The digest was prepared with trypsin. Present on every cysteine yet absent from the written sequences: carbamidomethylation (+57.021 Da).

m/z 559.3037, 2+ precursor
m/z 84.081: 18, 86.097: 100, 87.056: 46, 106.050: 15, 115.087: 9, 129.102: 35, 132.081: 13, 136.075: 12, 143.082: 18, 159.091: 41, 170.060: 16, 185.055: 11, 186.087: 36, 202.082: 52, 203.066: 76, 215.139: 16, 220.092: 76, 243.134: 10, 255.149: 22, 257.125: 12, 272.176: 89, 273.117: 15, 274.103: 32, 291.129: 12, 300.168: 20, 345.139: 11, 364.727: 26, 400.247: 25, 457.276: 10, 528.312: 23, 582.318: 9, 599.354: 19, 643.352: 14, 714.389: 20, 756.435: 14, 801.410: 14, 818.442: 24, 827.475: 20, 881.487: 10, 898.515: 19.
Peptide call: WIKNTIAANS - 0.99
Elemental formula: C50H80N14O15
Calculated monoisotopic mass: 1116.5928 Da
Explained intensity: 77%
Bonds covered: 6 of 9
Protein: Serine protease 1 (PRSS1, P07477)
Protein positions: 238-247
Species: Homo sapiens
Stretches of unproven order: W1-I2, K3-T5
Ion assignments:
Imm-L/I 86.097
a2 272.176
y2-NH3 203.066
y2 220.092
y2-H2O 202.082
Imm-N 87.056
Imm-W 159.091
int. AN 186.087
y3-NH3 274.103
y8 818.442
b7 827.475
b2 300.168
b8 898.515
int. AA 143.082
Imm-K-NH3 84.081
int. TI 215.139
y3-H2O 273.117
y1 106.050
b5 643.352
b6 756.435
y8-NH3 801.410
int. AAN 257.125
y3 291.129
y4-NH3 345.139
int. IKNT 457.276
b8-NH3 881.487
int. AA-CO 115.087